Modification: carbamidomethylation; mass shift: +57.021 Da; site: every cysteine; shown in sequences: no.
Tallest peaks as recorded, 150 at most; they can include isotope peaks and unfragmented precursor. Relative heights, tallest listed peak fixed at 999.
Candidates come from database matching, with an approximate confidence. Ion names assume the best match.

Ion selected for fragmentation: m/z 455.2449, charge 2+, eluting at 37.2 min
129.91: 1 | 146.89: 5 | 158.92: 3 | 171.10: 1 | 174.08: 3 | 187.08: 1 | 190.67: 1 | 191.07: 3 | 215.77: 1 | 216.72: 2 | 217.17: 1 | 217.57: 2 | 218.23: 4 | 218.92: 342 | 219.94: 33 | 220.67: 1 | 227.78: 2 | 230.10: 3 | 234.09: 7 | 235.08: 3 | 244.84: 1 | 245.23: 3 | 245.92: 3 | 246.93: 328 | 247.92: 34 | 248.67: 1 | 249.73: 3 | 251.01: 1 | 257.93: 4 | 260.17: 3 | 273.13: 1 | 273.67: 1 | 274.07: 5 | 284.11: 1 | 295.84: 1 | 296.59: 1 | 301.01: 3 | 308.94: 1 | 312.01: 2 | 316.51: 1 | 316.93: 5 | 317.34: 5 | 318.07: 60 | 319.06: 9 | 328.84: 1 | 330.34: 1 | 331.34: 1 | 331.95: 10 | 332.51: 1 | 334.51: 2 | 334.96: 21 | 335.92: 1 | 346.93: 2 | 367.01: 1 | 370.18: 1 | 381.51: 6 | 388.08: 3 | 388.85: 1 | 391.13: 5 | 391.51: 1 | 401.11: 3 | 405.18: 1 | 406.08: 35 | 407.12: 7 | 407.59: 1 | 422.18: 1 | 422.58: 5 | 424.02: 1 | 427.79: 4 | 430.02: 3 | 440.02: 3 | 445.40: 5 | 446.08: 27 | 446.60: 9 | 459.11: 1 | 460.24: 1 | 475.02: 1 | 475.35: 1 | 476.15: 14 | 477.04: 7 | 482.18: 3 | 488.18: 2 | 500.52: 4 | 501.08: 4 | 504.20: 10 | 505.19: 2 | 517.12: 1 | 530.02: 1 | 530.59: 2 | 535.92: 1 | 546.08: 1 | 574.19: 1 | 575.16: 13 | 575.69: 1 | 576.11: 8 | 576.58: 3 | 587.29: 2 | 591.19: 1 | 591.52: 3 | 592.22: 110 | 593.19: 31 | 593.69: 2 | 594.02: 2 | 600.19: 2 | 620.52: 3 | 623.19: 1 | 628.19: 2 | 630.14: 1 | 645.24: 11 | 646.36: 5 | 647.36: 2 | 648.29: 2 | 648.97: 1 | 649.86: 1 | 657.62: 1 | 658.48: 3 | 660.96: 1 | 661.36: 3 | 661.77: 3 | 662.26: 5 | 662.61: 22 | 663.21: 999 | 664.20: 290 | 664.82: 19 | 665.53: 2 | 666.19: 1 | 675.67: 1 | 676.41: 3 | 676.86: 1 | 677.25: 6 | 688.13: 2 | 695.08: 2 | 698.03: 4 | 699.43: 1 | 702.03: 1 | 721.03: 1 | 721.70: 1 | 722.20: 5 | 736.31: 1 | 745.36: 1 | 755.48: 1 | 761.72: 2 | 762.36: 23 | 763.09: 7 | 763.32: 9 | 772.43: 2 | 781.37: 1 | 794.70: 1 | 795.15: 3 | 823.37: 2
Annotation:
ion	m/z
a_2	218.92
b_2	246.93
y_3	334.96
y_4	406.08
y_4+i	407.12
parent-H2O^2	446.08
y_5	592.22
y_5+i	593.19
y_6	663.21
y_6+i	664.20
y_7	762.36
Ranking:
#1 FVAWATSK 0.99
Mods: none
Formula: C44H64N10O11
Calculated mass: 908.4756 Da
Precursor mass error: -0.4 ppm
Intensity explained: 81%
Stretches of unproven order: T6-K8

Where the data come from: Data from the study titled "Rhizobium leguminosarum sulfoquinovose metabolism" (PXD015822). Sampled organism(s): Rhizobium cf. leguminosarum. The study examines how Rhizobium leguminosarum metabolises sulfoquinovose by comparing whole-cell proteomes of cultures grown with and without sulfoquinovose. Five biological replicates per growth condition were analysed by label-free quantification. The sample: material: whole cell lysate; treatment: sulfoquinovose. The protease used was trypsin. Fragmentation was carried out by CID, with LTQ Orbitrap Elite as the instrument. The fragment scans are low resolution (about ±0.5 m/z).